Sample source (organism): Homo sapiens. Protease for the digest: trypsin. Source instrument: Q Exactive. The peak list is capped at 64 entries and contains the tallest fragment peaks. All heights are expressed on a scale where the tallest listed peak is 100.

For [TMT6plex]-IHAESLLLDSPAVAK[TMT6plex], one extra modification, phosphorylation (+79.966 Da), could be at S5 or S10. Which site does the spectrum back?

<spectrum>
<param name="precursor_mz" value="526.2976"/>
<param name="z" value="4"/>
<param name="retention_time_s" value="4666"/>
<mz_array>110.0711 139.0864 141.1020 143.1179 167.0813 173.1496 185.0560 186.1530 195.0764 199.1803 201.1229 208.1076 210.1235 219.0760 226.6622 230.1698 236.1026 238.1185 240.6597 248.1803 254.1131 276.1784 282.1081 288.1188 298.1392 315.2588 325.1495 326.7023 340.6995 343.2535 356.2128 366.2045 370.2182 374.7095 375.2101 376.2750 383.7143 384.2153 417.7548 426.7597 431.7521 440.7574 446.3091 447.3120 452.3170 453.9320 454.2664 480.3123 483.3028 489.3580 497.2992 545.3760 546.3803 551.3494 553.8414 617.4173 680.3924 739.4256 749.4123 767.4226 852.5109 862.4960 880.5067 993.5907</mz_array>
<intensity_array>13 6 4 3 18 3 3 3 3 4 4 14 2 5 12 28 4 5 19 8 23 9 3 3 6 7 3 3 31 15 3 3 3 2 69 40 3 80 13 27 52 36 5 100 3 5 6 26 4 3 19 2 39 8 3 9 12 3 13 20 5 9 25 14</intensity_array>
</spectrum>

The site is S10: [TMT6plex]-IHAESLLLDS[Phospho]PAVAK[TMT6plex]. A modification at S10 accounts for b5++ at 384.2153, b6++ at 440.7574 and b6 at 880.5067, whereas one at S5 does not.

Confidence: confident
Ion assignments:
110.0711 → immonium H
201.1229 → int. SL
230.1698 → intact tag
240.6597 → b2++
276.1784 → b3++
288.1188 → int. AES
315.2588 → a1
340.6995 → b4++
343.2535 → b1
375.2101 → b5-H2O++
376.2750 → y1
384.2153 → b5++
431.7521 → b6-H2O++
440.7574 → b6++
447.3120 → y2
452.3170 → a2
480.3123 → b2
497.2992 → b7++
546.3803 → y3
551.3494 → b3
553.8414 → b8++
617.4173 → y4
680.3924 → b4
739.4256 → a5
749.4123 → b5-H2O
767.4226 → b5
852.5109 → a6
862.4960 → b6-H2O
880.5067 → b6
993.5907 → b7